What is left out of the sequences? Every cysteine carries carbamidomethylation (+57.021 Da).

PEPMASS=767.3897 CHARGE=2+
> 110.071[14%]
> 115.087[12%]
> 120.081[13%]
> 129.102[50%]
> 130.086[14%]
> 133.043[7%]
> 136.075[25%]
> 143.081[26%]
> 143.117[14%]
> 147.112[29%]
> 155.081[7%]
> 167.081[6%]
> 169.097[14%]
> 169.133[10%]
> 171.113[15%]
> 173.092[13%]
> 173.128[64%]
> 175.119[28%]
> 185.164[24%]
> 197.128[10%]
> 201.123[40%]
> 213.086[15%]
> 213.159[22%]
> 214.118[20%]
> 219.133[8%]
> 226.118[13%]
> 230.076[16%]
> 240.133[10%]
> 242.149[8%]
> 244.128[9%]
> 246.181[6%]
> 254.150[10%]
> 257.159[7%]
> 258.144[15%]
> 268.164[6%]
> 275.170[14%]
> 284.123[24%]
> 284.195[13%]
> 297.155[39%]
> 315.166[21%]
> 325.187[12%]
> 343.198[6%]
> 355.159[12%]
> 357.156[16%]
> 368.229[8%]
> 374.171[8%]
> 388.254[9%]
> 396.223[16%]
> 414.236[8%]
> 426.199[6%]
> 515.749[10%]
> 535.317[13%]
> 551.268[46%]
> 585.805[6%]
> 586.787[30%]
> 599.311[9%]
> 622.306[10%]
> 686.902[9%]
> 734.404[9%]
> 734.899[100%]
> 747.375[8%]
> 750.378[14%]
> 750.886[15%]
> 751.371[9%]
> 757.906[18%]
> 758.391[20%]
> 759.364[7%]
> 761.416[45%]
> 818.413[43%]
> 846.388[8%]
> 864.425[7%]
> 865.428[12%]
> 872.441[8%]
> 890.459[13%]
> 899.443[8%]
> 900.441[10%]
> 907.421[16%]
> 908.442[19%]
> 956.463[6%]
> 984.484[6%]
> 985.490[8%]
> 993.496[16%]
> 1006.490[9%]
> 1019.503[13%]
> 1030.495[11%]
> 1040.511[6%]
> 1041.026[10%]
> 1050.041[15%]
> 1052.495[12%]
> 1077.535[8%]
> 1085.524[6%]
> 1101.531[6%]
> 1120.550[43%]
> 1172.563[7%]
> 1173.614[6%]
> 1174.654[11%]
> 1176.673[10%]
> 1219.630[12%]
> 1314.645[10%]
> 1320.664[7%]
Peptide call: AAATVTEEPEFIQK [near certain, 99%]
Modified residues: none | Molecular formula: C68H108N16O24 | Calculated monoisotopic mass: 1532.7722 Da | Mass error: -4.8 ppm | Share of listed intensity explained: 31% | Bonds covered: 11 of 13 | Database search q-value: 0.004 | Protein match: Pyruvate:ferredoxin oxidoreductase (Moth_0064, Q2RMD6) | Organism: Moorella thermoacetica | Measured neutral mass: 1532.765 Da
Peak identities:
147.112,y1
275.170,y2
388.254,y3
535.317,y4
761.416,y6
890.459,y7
1019.503,y8
1120.550,y9
1320.664,y11
143.081,b2
214.118,b3
315.166,b4
414.236,b5
129.102,y1-H2O
130.086,y1-NH3
257.159,y2-H2O
258.144,y2-NH3
872.441,y7-H2O
297.155,b4-H2O
396.223,b5-H2O
115.087,a2
758.391,parent-H2O²⁺
226.118,internal AAT-H2O
244.128,internal AAT
343.198,internal AATV
374.171,internal PEF
120.081,immonium F

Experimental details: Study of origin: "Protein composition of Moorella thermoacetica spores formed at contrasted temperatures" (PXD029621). The sample was taken from Moorella thermoacetica ATCC 39073. Recorded for this sample: strain: ATCC 39073; material: spores; treatment: sporulation at 55 °C; medium: meat liver agar; extract: total spore protein extract. Digestion: trypsin. Instrument: Exactive Plus (fragmentation by HCD).